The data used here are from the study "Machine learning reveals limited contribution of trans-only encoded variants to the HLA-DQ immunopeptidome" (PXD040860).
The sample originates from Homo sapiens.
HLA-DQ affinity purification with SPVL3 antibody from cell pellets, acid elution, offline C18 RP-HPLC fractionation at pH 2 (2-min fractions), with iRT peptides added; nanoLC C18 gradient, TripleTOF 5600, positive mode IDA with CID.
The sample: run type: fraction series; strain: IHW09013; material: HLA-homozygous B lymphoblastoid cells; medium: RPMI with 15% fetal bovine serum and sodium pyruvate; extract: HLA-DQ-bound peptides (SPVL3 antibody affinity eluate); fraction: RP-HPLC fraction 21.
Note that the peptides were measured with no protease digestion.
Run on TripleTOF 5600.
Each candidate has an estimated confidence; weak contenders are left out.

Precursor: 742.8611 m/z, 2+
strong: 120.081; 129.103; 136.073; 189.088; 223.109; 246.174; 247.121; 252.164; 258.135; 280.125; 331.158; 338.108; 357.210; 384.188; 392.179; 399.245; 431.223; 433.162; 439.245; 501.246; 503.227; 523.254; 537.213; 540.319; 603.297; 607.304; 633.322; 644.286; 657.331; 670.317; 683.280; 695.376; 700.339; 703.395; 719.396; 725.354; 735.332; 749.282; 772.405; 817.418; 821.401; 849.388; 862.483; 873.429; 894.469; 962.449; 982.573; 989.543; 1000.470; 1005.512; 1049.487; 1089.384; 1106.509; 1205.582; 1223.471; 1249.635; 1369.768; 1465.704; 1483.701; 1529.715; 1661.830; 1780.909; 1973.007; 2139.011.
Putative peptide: SESAQSKMLSGVGGF [confident]
Mods: none | Chemical formula: C62H101N17O23S | Calculated mass: 1483.6977 Da | Measured neutral mass: 1483.708 Da
Assigned peaks: 120.081 is immonium F, 189.088 is a2, 223.109 is y2, 280.125 is y3, 357.210 is internal LSGV, 439.245 is y9-H2O²⁺, 503.227 is b5, 523.254 is y6, 603.297 is b12²⁺, 700.339 is b7-H2O, 849.388 is b8, 962.449 is b9, 1049.487 is b10, 1106.509 is b11, 1205.582 is b12